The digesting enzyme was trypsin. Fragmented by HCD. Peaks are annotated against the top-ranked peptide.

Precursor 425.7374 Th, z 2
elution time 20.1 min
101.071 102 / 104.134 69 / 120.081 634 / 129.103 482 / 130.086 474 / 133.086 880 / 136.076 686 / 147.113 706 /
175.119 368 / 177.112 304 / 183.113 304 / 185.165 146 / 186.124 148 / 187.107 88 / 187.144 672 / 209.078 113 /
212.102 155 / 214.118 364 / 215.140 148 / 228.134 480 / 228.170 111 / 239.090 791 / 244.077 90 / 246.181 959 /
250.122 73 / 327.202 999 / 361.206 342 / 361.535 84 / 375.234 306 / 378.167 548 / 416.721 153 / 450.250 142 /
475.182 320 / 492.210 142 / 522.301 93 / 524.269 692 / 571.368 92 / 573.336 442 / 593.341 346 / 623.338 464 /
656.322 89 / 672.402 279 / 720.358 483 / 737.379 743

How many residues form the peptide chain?
7 residues in total.

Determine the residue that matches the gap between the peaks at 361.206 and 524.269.
The spacing of 163.063 matches tyrosine (Y), whose residue mass is 163.063.

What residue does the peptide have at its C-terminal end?
Residue: lysine (K).

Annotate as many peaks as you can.
147.113: y_1 +K, 246.181: y_2 +V, 361.206: y_3 +D, 524.269: y_4 +Y, 623.338: y_5 +V, 737.379: y_6 +N, 228.134: b_2 +IN, 327.202: b_3 +V, 129.103: y_1-H2O, 130.086: y_1-NH3, 228.170: y_2-H2O, 720.358: y_6-NH3, 186.124: int(NV-CO), 214.118: int(NV), 378.167: int(VYD), 492.210: int(NVYD), 136.076: immonium Y

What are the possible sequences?
INVYDVK (prob. 99%)